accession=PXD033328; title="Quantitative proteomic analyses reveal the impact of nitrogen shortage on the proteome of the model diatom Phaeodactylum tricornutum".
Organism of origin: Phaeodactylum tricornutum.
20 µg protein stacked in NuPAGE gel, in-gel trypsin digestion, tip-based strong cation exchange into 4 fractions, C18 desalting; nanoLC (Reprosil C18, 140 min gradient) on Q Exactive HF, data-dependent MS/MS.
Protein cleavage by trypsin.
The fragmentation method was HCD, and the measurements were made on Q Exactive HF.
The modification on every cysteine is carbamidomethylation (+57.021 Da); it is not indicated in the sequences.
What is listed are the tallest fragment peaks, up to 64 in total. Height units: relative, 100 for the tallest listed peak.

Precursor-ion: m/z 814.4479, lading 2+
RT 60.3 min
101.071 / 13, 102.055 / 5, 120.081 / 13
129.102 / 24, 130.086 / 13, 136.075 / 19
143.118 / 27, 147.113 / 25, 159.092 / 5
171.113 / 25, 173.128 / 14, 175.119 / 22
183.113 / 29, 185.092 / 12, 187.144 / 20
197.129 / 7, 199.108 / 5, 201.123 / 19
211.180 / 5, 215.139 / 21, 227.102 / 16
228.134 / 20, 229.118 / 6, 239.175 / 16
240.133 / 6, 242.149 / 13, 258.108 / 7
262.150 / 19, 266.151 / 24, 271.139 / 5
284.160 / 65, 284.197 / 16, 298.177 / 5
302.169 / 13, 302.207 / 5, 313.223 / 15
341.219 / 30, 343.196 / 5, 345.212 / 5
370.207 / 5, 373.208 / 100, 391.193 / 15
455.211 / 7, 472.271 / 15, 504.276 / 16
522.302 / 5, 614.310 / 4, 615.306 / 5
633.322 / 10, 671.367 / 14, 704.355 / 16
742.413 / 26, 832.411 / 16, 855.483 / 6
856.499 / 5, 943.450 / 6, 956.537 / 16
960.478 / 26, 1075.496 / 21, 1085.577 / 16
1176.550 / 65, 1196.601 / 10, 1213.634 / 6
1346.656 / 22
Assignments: y_3 (373.208), b_3-18 (284.160), b_2-18 (183.113), y_7 (742.413), y_1 (147.113), y_1-18 (129.102), b_2 (201.123), y_10 (1085.577), y_9 (956.537), y_4 (472.271), y_6 (671.367), a_2 (173.128), b_3 (302.169), y_1-17 (130.086), immonium Q (101.071), y_11-17 (1196.601), y_11 (1213.634), y_8 (855.483), int TLQ (343.196), immonium E (102.055), int AAQ (271.139), int AAQV (370.207)
Possible identities:
#1 VTTLQETLAAQVPEK (confidence 99%)
Modifications: none
Chemical formula: C71H122N18O25
Precursor error: -1.0 ppm
Matched intensity: 42%
Bonds covered: 11 of 14
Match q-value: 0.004
Source protein: Uncharacterized protein (PTTT1_LOCUS31350, A0A8J9T8W3)
Termini: one end was not made by the enzyme
Order not fixed by the main ion series: V1-T2, A10-Q11, P13-E14